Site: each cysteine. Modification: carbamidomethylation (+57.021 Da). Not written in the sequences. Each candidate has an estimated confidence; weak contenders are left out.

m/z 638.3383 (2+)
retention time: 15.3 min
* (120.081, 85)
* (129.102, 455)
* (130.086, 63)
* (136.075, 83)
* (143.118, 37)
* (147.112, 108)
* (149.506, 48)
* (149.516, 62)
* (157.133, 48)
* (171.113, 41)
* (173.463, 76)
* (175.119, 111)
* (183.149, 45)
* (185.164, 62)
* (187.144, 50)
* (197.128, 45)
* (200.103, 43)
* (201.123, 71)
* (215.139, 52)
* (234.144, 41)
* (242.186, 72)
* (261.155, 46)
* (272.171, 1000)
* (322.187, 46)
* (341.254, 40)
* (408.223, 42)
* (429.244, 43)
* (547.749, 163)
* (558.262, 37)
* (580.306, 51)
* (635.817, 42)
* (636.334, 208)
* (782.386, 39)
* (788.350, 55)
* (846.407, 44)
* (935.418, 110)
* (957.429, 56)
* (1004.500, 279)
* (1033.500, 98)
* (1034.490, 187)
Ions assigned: F immonium at 120.081; y1+ at 175.119; b2+ at 242.186; y2+ at 272.171; b3+ at 341.254; y5+ at 558.262; y7+ at 788.350; y8+ at 935.418; b9+ at 1004.500; y9+ at 1034.490
Best match: KIVFTEGNDPR
Certainty: near certain
Runners-up: none close
Chemical formula: C56H90N16O18 | Calculated mass: 1274.6619 Da | Matched intensity: 46% | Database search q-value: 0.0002

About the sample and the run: The peptides come from proteins digested with trypsin. The instrument was Orbitrap Fusion, and the fragmentation method was HCD.